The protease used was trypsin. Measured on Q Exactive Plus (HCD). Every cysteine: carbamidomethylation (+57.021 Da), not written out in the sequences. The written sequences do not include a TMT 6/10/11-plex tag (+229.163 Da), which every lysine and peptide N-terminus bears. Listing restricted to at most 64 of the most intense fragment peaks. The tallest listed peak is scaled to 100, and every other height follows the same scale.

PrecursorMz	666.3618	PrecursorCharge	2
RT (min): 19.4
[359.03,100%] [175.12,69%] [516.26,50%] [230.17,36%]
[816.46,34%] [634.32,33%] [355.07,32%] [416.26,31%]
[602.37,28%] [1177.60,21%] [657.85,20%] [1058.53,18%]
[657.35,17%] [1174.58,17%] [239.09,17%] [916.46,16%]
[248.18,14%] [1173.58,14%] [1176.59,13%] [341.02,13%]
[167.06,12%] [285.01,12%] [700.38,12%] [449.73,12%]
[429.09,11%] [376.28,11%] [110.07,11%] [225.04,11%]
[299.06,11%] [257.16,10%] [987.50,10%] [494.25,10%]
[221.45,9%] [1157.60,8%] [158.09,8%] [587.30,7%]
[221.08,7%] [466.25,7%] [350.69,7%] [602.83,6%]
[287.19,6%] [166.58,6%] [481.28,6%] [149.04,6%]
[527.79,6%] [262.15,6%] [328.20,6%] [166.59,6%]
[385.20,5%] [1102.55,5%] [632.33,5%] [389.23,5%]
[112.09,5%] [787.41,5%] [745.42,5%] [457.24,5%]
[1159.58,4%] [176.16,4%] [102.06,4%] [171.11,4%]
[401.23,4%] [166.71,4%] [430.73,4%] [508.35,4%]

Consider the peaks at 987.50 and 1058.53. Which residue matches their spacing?
It works out to 71.03, which fits alanine (A) (residue mass 71.04).

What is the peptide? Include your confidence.
  GNDALSEAAVR - 99%

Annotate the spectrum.
102.06 is E immonium; 112.09 is R-NH3 immonium; 158.09 is y1-NH3; 175.12 is y1; 230.17 is cleaved tag; 257.16 is y2-NH3; 287.19 is b1; 328.20 is y3-NH3; 401.23 is b2; 416.26 is y4; 457.24 is y9-H2O²⁺; 466.25 is y9²⁺; 516.26 is b3; 587.30 is b4; 632.33 is y6; 657.35 is precursor-H2O²⁺; 657.85 is precursor-H2O²⁺ iso1; 700.38 is b5; 745.42 is y7; 787.41 is b6; 816.46 is y8; 916.46 is b7; 987.50 is b8; 1058.53 is b9; 1157.60 is b10

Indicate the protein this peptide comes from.
3-methyl-2-oxobutanoate dehydrogenase subunit VorB (vorB, A0A6P1ZGF4), residues 8 to 18.

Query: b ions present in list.
b1, b2, b3, b4, b5, b6, b7, b8, b9 and b10.

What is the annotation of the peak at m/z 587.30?
You are looking at b4 at m/z 587.30, which corresponds to the first 4 residues (GNDA), charge 1+.